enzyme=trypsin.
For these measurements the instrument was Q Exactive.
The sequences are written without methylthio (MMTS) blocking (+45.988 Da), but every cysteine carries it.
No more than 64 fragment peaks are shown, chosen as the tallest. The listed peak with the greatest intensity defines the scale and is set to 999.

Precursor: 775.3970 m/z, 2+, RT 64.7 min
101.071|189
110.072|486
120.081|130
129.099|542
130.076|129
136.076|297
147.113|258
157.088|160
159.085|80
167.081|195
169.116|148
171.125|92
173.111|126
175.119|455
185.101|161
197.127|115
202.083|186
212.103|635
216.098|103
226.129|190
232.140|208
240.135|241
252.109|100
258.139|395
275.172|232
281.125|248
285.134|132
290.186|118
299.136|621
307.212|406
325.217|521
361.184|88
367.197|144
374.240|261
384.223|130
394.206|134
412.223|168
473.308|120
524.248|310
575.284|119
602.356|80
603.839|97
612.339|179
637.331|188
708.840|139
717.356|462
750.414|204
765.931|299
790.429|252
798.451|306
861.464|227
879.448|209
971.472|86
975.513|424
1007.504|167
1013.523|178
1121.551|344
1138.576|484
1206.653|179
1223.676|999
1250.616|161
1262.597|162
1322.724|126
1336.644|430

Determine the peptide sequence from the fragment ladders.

Precursor (2+) at m/z 775.3970: neutral mass 1548.779 Da.

y ions read from the C-terminal end; the starting point is water plus a proton (19.018):
y1 147.113: +128.095 = K
y2 275.172: +128.059 = Q
y3 374.240: +99.068 = V
y4 473.308: +99.068 = V
y5 602.356: +129.048 = E
y7 790.429: +188.073 = a gap that may be G + M, or S + T (this step gives no order)
y8 861.464: +71.035 = A
y9 975.513: +114.049 = N
y10 1138.576: +163.063 = Y
Final y -> MH+: 411.21 = an unresolved gap

We read the b series from the N-terminus, starting from a proton (1.007):
b2 212.103: +211.096 = a gap that may be N + P (this step gives no order)
b3 299.136: +87.033 = S
b4 412.223: +113.087 = L/I
b5 575.284: +163.061 = Y

Partial sequence: <211.096>SLYNA<188.073>EVVQK. Each L may be isoleucine.

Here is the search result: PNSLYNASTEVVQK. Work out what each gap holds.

- PN: calculated 211.096, observed 211.096
- ST: calculated 188.080, observed 188.073
Total: 1548.778 Da calculated, 1548.779 Da from the precursor.

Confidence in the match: 99%
Assignments: 147.113 (y1) | 275.172 (y2) | 374.240 (y3) | 473.308 (y4) | 602.356 (y5) | 790.429 (y7) | 861.464 (y8) | 975.513 (y9) | 1138.576 (y10) | 212.103 (b2) | 299.136 (b3) | 412.223 (b4) | 575.284 (b5) | 1121.551 (y10-NH3) | 281.125 (b3-H2O) | 394.206 (b4-H2O) | 384.223 (a4) | 101.071 (Imm-Q) | 136.076 (Imm-Y)